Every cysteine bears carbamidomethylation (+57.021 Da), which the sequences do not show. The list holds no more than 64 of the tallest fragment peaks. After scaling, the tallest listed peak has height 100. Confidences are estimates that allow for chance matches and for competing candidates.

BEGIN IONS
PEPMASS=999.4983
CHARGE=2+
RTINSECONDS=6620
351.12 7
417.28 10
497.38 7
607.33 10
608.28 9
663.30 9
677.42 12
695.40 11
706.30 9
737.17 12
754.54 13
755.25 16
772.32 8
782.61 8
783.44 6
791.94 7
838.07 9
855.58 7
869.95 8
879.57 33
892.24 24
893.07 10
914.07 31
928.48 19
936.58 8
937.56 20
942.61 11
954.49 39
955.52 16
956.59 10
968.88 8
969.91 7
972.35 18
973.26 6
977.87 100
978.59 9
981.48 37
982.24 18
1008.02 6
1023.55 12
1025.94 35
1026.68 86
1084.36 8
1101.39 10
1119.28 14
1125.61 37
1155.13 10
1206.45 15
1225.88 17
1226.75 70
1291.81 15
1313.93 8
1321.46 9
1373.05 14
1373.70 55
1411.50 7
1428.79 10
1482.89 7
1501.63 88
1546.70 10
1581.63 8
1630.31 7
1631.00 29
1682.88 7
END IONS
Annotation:
* 417.28 = y3
* 677.42 = y5
* 879.57 = y7
* 1026.68 = y8
* 1125.61 = y9
* 1226.75 = y10
* 1373.70 = y11
* 1501.63 = y13
* 1631.00 = y14
* 914.07 = y16(2+)
* 942.61 = y17(2+)
* 497.38 = b5
* 772.32 = b8
* 972.35 = b10
* 1206.45 = b12
* 1321.46 = b13
* 1581.63 = b15
* 1682.88 = b16
* 351.12 = b4-NH3
* 607.33 = b7-H2O
* 754.54 = b8-H2O
* 755.25 = b8-NH3
* 855.58 = b9-H2O
* 954.49 = b10-H2O
* 1101.39 = b11-H2O
* 973.26 = b10 isotope
Putative peptide: NGPVEGAFTVFSDFLTYK(+6)
Confidence: 0.99
Alternatives: none in contention
Chemical formula: C88[13C]6H134N20O28; Calculated mass: 1996.9878 Da; Protein match: Cathepsin B (Ctsb, P10605); Protein's organism: Mus musculus; Neutral mass: 1996.982 Da; Order taken from the database: P3-V4, G6-A7, F14-L15, Y17-K18

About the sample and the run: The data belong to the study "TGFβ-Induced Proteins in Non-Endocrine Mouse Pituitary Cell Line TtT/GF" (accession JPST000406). Organism(s): Mus musculus. Sample details: strain: TtT/GF; material: cultured cells; silac mix: vehicle (light) and TGFβ (heavy); fraction: fraction 3. enzyme=trypsin. Spectra from LTQ Orbitrap. Fragment masses are of low resolution, good to about 0.5 m/z.